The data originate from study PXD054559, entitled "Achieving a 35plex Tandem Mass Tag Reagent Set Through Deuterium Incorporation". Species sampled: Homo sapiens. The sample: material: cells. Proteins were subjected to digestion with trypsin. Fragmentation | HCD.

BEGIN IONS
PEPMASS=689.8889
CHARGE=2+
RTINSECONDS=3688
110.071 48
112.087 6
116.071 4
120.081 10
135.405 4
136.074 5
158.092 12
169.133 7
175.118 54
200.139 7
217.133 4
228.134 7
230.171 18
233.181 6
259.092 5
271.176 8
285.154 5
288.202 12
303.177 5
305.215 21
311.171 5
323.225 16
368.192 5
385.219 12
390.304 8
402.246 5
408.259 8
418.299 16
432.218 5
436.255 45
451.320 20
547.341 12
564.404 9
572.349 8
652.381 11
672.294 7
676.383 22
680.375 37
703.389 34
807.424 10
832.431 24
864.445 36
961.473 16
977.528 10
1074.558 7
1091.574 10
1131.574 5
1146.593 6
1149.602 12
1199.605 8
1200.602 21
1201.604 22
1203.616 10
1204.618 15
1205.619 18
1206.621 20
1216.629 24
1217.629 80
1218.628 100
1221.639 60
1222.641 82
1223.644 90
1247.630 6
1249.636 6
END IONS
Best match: [+304.2071]-LEEMGLNLR
Estimated probability: 99%
Close rivals: none found
Modified residues: a TMTpro tag on the N-terminus | Theoretical neutral mass: 1377.7611 Da | Bonds covered: 8 of 8 | Precursor neutral mass: 1377.763 Da | Order not shown by the fragments: none
What each peak is: imm(R-NH3) at 112.087, y1-NH3 at 158.092, y1 at 175.118, y2-NH3 at 271.176, int GLN at 285.154, y2 at 288.202, whole tag at 305.215, y3-NH3 at 385.219, a1 at 390.304, y3 at 402.246, b1 at 418.299, b2 at 547.341, y5 at 572.349, b3 at 676.383, y6 at 703.389, b4 at 807.424, y7 at 832.431, b5 at 864.445, y8 at 961.473, b6 at 977.528, b7 at 1091.574